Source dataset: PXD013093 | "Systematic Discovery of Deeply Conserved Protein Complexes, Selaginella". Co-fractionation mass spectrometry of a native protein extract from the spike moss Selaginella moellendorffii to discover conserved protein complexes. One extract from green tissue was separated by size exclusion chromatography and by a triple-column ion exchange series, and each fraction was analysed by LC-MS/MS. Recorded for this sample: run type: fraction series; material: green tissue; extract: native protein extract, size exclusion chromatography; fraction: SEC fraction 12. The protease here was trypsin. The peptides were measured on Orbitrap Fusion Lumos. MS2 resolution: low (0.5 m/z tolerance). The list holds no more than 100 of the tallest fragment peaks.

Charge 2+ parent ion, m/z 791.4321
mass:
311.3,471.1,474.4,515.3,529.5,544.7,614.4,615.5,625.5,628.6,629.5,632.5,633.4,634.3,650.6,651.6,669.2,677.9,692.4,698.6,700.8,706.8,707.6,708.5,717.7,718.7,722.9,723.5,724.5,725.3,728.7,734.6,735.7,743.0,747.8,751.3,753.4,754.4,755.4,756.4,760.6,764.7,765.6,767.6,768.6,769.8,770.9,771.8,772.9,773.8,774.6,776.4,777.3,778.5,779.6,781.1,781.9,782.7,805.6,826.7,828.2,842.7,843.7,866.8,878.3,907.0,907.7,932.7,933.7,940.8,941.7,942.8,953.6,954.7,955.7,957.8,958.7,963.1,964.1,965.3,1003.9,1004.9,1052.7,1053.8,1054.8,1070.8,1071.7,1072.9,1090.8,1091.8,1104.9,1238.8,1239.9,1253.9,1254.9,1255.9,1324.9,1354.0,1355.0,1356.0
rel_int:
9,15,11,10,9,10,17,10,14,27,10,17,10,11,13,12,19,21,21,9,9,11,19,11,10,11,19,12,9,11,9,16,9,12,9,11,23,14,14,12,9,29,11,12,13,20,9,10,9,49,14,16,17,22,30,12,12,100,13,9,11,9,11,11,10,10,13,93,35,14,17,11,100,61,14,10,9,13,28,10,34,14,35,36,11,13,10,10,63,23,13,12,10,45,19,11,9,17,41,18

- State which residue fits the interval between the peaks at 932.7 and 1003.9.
  Gap of 71.2 observed, consistent with residue mass 71.0 for alanine (A).

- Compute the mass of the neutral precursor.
  Subtract 1.00728 from the m/z and multiply the result by 2: 1580.850 Da.

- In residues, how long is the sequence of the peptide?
  Peptide length = 14 residues.

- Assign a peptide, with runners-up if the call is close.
  NLTYSAPLYADIIK - secure, 99%

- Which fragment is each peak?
  b4-H2O+ at 474.4, b6-H2O+ at 632.5, b6+ at 650.6, y13++ at 734.6, p-H2O++ at 782.7, b8-H2O+ at 842.7, b8-NH3+ at 843.7, y8+ at 932.7, y8+ isotope at 933.7, y9+ at 1003.9, y9+ isotope at 1004.9, y10+ at 1090.8, y10+ isotope at 1091.8, y11+ at 1253.9, y11+ isotope at 1254.9, y12+ at 1355.0, y12+ isotope at 1356.0